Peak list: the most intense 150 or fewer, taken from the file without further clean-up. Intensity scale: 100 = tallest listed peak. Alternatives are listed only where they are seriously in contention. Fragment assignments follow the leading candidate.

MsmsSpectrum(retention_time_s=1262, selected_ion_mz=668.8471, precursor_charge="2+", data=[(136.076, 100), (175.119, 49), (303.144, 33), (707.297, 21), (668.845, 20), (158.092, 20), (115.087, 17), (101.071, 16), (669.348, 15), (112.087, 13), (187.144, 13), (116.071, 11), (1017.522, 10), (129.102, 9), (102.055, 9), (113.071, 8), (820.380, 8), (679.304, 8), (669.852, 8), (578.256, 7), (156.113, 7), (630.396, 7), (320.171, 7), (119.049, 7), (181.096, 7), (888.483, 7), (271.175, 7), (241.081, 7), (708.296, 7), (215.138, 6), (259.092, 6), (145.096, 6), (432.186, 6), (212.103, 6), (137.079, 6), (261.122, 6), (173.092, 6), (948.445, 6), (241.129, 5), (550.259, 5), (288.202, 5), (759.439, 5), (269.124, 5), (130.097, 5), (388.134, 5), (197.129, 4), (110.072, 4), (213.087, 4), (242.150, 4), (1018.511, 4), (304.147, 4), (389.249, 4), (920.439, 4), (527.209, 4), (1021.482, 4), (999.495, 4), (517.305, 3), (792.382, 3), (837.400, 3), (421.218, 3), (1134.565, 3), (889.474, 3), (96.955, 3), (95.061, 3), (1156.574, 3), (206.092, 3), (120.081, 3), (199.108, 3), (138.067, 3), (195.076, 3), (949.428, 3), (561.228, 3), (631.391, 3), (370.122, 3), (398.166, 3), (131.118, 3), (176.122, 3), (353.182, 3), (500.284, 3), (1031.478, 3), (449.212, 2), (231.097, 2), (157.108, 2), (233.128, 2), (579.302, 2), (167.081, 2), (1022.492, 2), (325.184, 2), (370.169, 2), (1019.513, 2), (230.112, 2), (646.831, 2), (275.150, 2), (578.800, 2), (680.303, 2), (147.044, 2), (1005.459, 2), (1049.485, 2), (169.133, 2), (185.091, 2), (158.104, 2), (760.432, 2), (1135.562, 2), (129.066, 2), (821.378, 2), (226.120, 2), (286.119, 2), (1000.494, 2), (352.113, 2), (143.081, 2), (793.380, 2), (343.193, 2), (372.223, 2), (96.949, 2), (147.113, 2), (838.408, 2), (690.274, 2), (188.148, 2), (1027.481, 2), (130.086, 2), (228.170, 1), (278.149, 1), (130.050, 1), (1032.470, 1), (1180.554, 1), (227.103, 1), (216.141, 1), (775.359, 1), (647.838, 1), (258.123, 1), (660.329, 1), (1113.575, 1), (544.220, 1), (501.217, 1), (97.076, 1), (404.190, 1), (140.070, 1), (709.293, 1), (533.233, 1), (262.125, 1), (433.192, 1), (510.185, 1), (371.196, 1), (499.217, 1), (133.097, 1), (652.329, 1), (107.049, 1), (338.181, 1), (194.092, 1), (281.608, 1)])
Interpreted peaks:
175.119 → y1
288.202 → y2
389.249 → y3
517.305 → y4
630.396 → y5
759.439 → y6
888.483 → y7
1017.522 → y8
320.171 → b2
449.212 → b3
578.256 → b4
707.297 → b5
820.380 → b6
948.445 → b7
1049.485 → b8
157.108 → y1-H2O
158.092 → y1-NH3
271.175 → y2-NH3
372.223 → y3-NH3
500.284 → y4-NH3
999.495 → y8-H2O
1156.574 → y9-NH3
578.800 → y9-NH3^2+
303.144 → b2-NH3
432.186 → b3-NH3
561.228 → b4-NH3
690.274 → b5-NH3
1031.478 → b8-H2O
421.218 → a3
550.259 → a4
679.304 → a5
660.329 → precursor-NH3^2+
668.845 → precursor^2+
187.144 → int TL-CO
197.129 → int TL-H2O
212.103 → int QT-H2O
215.138 → int TL
230.112 → int QT
231.097 → int EE-CO
241.081 → int EE-H2O
242.150 → int LQ
259.092 → int EE
370.122 → int EEE-H2O
388.134 → int EEE
501.217 → int EEEL
101.071 → imm. Q
102.055 → imm. E
112.087 → imm. R-NH3
136.076 → imm. Y
137.079 → imm. Y isotope
176.122 → y1 isotope
188.148 → int TL-CO isotope
216.141 → int TL isotope
304.147 → b2-NH3 isotope
433.192 → b3-NH3 isotope
579.302 → y9-NH3^2+ isotope
669.348 → precursor^2+ isotope
669.852 → precursor^2+ 2nd isotope
680.303 → a5 isotope
708.296 → b5 isotope
821.378 → b6 isotope
1000.494 → y8-H2O isotope
Possible peptides:
  YREEELQTLR - near certain
Intensity explained: 67%
Backbone bonds with an ion: 8 of 9
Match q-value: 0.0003
Measured neutral mass: 1335.680 Da
Order not shown by the fragments: Y1-R2

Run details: The protease here was trypsin. Fragmentation type: HCD.